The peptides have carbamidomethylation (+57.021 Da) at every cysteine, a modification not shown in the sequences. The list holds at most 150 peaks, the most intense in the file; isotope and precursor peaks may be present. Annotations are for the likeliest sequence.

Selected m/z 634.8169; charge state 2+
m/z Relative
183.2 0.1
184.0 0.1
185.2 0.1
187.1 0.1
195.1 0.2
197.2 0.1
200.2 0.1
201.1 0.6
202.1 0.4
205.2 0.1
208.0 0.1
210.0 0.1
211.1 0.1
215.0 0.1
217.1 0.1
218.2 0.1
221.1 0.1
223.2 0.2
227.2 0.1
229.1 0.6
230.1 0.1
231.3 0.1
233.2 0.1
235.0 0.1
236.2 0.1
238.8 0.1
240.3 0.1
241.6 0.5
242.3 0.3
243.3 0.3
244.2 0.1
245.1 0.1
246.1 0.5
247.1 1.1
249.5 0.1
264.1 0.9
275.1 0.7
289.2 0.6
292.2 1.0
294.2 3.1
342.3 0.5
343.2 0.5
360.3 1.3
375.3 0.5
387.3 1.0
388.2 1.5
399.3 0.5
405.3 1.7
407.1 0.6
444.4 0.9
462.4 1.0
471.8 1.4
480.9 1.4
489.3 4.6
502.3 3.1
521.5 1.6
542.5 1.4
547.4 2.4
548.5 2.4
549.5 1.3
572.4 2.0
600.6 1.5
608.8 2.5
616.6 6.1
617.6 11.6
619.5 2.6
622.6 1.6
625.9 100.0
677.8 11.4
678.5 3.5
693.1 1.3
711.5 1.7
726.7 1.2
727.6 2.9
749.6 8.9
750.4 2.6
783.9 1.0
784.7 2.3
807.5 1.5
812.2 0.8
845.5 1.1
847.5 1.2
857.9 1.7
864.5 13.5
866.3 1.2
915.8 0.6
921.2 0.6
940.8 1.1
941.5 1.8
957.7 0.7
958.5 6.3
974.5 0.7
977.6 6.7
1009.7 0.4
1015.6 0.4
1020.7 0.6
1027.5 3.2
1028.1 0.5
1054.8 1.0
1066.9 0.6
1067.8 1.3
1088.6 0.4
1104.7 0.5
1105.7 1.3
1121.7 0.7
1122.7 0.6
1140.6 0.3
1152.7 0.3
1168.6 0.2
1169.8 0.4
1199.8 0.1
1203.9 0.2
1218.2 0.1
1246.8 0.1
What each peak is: 294.2 [y2 +FK], 749.6 [y6], 864.5 [y7 +D], 977.6 [y8 +L], 489.3 [y8^2], 502.3 [b4-18], 958.5 [b8-17], 625.9 [precursor-18^2], 750.4 [y6+i]
First choice: QYLDNNNLFK
Confidence in the match: 0.99
Modifications: none; Molecular formula: C57H85N15O18; Matched intensity: 57%; Source protein: Molybdenum ABC transporter, periplasmic molybdate-binding protein (modA, A0A0H3K9Z9); Organism: Staphylococcus aureus

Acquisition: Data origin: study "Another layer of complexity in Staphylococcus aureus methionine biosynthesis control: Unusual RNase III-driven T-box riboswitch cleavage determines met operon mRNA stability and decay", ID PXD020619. Sample organism: Staphylococcus aureus subsp. aureus str. Newman. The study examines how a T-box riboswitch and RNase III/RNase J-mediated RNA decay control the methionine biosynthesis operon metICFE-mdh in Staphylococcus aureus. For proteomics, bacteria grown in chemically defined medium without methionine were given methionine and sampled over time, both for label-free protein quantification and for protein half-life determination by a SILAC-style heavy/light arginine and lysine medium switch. Experimental condition: strain: Newman; material: cells; medium: chemically defined medium without methionine; treatment: methionine addition after methionine deprivation; dose: 10 mM methionine. Proteins were subjected to digestion with trypsin. Expect fragment mass errors of up to 0.5 m/z.